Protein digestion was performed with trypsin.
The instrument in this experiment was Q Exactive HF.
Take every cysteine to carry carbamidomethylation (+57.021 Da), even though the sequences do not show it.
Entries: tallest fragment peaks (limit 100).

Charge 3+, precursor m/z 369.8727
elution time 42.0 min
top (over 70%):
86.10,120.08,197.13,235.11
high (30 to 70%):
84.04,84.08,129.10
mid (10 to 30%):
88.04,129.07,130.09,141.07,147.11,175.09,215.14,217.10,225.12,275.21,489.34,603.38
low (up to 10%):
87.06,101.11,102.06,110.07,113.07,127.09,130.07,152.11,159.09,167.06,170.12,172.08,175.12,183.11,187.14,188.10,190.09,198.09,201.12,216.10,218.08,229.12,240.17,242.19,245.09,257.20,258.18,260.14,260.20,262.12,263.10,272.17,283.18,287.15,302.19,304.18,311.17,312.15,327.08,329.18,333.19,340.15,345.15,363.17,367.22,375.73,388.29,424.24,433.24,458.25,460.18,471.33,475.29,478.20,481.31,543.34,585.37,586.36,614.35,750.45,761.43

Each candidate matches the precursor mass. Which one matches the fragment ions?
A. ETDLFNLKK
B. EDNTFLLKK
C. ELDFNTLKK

ELDFNTLKK, listed as C.

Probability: 0.99
Peaks accounted for:
84.04  imm. E-18
84.08  imm. K-17
86.10  imm. L/I
87.06  imm. N
88.04  imm. D
101.11  imm. K
102.06  a1
120.08  imm. F
129.10  y1-18
130.09  y1-17
147.11  y1
188.10  int NT-28
198.09  int NT-18
201.12  int LD-28
215.14  a2
216.10  int NT
225.12  b2-18
229.12  int LD
235.11  int DF-28
242.19  int LK
257.20  y2-18
258.18  y2-17
262.12  int FN
263.10  int DF
275.21  y2
302.19  y5^2
311.17  int NTL-18
329.18  int NTL
345.15  int FNT-18
363.17  int FNT
367.22  y6-17^2
375.73  y6^2
388.29  y3
424.24  y7-18^2
433.24  y7^2
471.33  y4-18
478.20  int DFNT
489.34  y4
585.37  y5-18
586.36  y5-17
603.38  y5
750.45  y6